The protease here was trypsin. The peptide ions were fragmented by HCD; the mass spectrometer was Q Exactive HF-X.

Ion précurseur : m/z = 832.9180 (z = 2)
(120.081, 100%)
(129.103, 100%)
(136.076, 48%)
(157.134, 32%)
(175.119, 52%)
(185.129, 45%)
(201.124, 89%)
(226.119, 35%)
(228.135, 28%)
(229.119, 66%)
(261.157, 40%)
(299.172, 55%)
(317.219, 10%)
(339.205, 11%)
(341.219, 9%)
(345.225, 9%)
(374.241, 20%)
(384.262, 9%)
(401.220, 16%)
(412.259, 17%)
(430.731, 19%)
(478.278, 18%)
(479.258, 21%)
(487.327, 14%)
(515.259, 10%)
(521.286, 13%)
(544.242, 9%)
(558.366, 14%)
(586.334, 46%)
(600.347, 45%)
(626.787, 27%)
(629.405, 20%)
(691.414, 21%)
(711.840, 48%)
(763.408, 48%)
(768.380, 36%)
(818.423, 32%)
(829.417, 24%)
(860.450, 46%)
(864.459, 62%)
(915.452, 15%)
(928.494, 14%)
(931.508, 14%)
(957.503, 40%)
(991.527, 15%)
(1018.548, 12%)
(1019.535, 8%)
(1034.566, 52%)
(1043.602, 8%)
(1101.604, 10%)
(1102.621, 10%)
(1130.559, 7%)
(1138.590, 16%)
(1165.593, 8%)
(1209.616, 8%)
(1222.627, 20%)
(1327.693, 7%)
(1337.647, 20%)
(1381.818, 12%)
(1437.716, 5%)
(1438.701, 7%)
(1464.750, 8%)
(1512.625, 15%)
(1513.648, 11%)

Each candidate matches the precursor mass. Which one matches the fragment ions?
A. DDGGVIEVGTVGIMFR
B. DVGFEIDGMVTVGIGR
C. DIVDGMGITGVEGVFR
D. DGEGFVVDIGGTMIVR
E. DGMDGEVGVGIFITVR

Best fit: C
Looking at matched b and y ions, we get 1 for A, 2 for B, 8 for C, 1 for D and 1 for E.

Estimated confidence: firm
Marked peaks: 120.081 = imm F, 175.119 = y1, 201.124 = a2, 229.119 = b2, 478.278 = y4, 763.408 = y7, 864.459 = y8, 1034.566 = y10, 1222.627 = y12, 1337.647 = y13